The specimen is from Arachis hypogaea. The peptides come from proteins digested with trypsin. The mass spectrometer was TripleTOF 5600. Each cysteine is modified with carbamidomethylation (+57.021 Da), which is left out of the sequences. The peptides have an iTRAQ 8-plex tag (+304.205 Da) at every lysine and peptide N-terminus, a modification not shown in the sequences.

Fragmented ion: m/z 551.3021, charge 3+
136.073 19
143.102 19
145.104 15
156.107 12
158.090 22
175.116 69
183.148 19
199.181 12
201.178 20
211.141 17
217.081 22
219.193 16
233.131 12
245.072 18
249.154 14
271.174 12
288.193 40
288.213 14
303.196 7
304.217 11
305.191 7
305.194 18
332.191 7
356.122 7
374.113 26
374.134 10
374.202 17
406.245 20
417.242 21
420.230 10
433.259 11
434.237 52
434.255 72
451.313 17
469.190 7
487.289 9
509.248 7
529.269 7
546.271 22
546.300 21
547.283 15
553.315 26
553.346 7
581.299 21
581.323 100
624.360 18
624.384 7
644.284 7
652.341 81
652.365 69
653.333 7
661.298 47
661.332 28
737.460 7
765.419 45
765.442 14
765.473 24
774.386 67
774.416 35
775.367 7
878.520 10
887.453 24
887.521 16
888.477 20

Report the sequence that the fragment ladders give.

In neutral form, the 3+ precursor at m/z 551.3021 has a mass of 1650.884 Da.

Start at 19.018 (water plus a proton) and follow the y series from the C-terminus:
y1 175.116: +156.098 = R
y2 288.193: +113.077 = L/I
y3 417.242: +129.049 = E
y4 546.300: +129.058 = E
y5 661.332: +115.032 = D
Last y -> MH+ (whole peptide): 990.56 = unidentified residues

b series | from N-terminus | start H+ (1.007):
b1 434.255: +433.248 = E with the terminal +304.21
b2 581.323: +147.068 = F
b3 652.365: +71.042 = A
b4 765.442: +113.077 = L/I
b5 878.520: +113.078 = L/I

From b 878.520, y 661.332 and the neutral mass: 113.05 = L/I

Match = EFALLLDEELR, mass (calc.) = 1650.914 Da. The steps do not tell L from I, so the letters chosen there are not shown by the ladders.

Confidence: high, 99%
Peak annotations:
| m/z | ion |
|---|---|
| 158.09 | y1-NH3 |
| 175.12 | y1 |
| 217.08 | internal DE-CO |
| 245.07 | internal DE |
| 271.17 | y2-NH3 |
| 288.19 | y2 |
| 332.19 | internal FAL |
| 374.11 | internal DEE |
| 406.25 | a1 |
| 417.24 | y3 |
| 434.26 | b1 |
| 529.27 | y4-NH3 |
| 546.30 | y4 |
| 553.32 | a2 |
| 581.32 | b2 |
| 624.36 | a3 |
| 644.28 | y5-NH3 |
| 652.37 | b3 |
| 661.33 | y5 |
| 765.44 | b4 |
| 774.39 | y6 |
| 878.52 | b5 |
| 887.45 | y7 |